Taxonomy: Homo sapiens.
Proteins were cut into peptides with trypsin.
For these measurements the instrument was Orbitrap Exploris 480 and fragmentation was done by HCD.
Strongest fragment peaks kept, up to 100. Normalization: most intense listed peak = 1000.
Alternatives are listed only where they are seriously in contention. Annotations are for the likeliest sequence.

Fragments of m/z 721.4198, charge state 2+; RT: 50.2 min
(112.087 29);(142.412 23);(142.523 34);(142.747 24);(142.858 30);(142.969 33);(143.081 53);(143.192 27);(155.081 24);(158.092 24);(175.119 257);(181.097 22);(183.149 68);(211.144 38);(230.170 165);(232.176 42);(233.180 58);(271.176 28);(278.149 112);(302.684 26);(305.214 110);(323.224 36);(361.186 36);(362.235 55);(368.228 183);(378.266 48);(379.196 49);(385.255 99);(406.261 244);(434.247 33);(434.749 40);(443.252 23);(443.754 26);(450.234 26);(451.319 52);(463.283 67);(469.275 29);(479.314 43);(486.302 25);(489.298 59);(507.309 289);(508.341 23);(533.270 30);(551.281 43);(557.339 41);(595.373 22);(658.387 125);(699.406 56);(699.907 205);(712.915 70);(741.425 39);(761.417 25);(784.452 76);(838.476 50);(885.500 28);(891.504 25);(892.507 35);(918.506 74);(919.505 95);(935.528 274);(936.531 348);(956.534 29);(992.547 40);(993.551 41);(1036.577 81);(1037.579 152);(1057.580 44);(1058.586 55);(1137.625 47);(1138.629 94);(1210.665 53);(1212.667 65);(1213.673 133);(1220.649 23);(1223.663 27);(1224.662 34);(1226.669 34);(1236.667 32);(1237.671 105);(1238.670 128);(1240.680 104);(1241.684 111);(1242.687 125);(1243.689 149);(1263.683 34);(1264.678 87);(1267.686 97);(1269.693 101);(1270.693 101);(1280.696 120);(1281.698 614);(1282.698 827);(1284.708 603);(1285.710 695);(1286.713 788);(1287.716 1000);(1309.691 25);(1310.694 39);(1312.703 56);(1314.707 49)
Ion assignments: 175.12: y(1), 385.26: y(3), 486.30: y(4), 557.34: y(5), 658.39: y(6), 741.43: y(7), 838.48: y(8), 935.53: y(9), 1036.58: y(10), 406.26: b(1), 507.31: b(2), 784.45: b(5), 885.50: b(6), 956.53: b(7), 1057.58: b(8), 158.09: y(1)-NH3, 271.18: y(2)-NH3, 368.23: y(3)-NH3, 469.28: y(4)-NH3, 918.51: y(9)-NH3, 489.30: b(2)-H2O, 378.27: a(1), 479.31: a(2), 112.09: imm. R-NH3, 305.21: cleaved tag, 1058.59: b(8)+i
Candidate: [TMTpro]-TTPPT[Dehydrated]TATPIR [very likely, 85%]
Formula: C58[13C]7H109N15[15N]2O19
Calculated mass: 1440.8261 Da
Explained intensity: 21%
Cleavages seen: 9 of 10
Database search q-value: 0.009
Protein: Fibronectin (FN1, P02751)
Species: Homo sapiens
Precursor neutral mass: 1440.825 Da